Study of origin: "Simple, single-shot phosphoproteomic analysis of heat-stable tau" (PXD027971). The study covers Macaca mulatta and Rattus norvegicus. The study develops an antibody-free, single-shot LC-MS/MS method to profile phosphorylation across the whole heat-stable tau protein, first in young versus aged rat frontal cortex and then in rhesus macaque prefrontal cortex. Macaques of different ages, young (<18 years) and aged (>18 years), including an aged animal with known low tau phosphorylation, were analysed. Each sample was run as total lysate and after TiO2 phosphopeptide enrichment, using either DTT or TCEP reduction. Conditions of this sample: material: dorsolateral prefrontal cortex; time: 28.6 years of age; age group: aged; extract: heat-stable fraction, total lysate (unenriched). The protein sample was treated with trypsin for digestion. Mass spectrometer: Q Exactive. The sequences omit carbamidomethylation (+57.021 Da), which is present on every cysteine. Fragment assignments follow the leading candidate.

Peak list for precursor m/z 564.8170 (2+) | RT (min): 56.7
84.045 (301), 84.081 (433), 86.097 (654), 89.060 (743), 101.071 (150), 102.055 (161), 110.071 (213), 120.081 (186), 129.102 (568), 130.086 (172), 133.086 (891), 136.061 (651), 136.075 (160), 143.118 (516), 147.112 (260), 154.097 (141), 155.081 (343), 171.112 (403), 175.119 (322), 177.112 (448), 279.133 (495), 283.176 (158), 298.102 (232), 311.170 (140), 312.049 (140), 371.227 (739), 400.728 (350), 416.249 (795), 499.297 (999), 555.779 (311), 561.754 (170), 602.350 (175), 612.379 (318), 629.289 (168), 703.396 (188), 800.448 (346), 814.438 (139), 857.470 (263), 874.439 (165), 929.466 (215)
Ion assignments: 84.081 (imm K-NH3) | 86.097 (imm L/I) | 129.102 (y1-H2O) | 130.086 (y1-NH3) | 143.118 (a2) | 147.112 (y1) | 171.112 (b2) | 311.170 (b4-H2O) | 400.728 (y8^2) | 416.249 (y4) | 602.350 (y6) | 703.396 (y7) | 800.448 (y8) | 857.470 (y9)
Top hit: GLTGPTSVPATK
Assignment confidence: very high
Competing matches: none
Chemical formula: C49H85N13O17 | Calculated mass: 1127.6186 Da | Intensity explained: 37% | Backbone bonds with an ion: 7 of 11 | Precursor neutral mass: 1127.619 Da